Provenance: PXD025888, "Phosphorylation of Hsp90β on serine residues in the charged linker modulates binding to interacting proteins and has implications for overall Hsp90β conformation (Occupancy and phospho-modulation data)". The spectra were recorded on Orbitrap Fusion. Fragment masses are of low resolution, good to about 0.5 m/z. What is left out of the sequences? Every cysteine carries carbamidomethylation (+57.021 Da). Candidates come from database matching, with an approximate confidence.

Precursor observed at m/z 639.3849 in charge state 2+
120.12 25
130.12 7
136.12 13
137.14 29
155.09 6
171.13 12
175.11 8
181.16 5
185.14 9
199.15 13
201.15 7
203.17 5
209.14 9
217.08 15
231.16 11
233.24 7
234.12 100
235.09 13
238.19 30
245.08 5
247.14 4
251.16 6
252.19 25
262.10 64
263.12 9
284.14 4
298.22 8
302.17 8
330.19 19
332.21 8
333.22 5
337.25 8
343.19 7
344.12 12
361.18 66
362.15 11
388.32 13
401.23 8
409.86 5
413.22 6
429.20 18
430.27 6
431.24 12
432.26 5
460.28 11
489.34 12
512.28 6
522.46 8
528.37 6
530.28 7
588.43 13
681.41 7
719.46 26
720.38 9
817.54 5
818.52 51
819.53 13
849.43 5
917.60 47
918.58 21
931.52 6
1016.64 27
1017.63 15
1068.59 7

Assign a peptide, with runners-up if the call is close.
NFVVVMVTK(+8)PK(+8) [99%]

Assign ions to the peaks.
- imm F, 120.12
- y1-H2O+, 137.14
- y1+, 155.09
- a2+, 234.12
- b2-NH3+, 245.08
- y2+, 252.19
- b2+, 262.10
- b3-H2O+, 343.19
- b3-NH3+, 344.12
- b3+, 361.18
- b3+ isotope, 362.15
- y3+, 388.32
- y7++, 409.86
- b4+, 460.28
- y4+, 489.34
- y5+, 588.43
- y6+, 719.46
- y6+ isotope, 720.38
- y7+, 818.52
- y7+ isotope, 819.53
- y8+, 917.60
- y8+ isotope, 918.58
- y9+, 1016.64
- y9+ isotope, 1017.63

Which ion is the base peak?
The ion at m/z 234.12 is a2+, corresponding to the first 2 residues (NF), charge 1+, minus CO.